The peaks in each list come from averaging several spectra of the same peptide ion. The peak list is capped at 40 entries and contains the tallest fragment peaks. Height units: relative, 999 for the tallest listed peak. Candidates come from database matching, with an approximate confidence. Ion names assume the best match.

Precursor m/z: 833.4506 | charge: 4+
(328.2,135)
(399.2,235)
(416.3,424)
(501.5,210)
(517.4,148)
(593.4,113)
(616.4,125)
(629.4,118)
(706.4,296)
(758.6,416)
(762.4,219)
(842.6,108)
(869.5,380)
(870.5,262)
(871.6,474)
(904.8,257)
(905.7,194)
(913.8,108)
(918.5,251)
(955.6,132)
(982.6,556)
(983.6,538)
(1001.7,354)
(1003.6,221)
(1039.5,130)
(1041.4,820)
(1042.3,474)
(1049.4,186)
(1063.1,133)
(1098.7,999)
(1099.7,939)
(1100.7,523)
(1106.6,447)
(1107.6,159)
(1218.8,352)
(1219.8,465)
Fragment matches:
517.4  y5+
616.4  y6+
758.6  y8+
871.6  y9+
1218.8  y12+
913.8  y18++
1063.1  y21++
1098.7  y22++
1219.8  y24++
1039.5  y31+++
416.3  b4+
904.8  y18-H2O++
328.2  b3-NH3+
399.2  b4-NH3+
Best hit: TNEAIVGAHEIAVEAGHAQLTPLHLAAVLAADK, probability 90%
PTMs: none
Elemental formula: C147H240N42O46
Intensity explained: 37%
Cleavages seen: 11 of 32

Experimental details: Sample: Zea mays. The method of fragmentation was HCD. Expect fragment mass errors of up to 0.5 m/z.